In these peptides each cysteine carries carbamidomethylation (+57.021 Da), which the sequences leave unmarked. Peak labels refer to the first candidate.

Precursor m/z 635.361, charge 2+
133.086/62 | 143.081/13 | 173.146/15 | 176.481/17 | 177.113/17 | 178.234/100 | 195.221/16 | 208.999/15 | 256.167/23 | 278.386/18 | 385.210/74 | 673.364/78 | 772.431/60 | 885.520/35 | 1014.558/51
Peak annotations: y6 = 673.364 | y7 +V = 772.431 | y8 +L = 885.520 | y9 +E = 1014.558 | b1 +[Carbamyl]-V = 143.081 | b2 +L = 256.167 | b3 +E = 385.210
Sequence: [Carbamyl]-VLELVEALNAR (leaning, 80%); else none of these (doubtful, 20%)
Precursor neutral mass: 1268.707 Da

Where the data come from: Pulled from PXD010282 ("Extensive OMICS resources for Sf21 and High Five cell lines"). The study covers Spodoptera frugiperda and Trichoplusia ni. Protein digestion was performed with trypsin. The peak lists were processed by MaxQuant, which moves fragments of known charge to their 1+ m/z.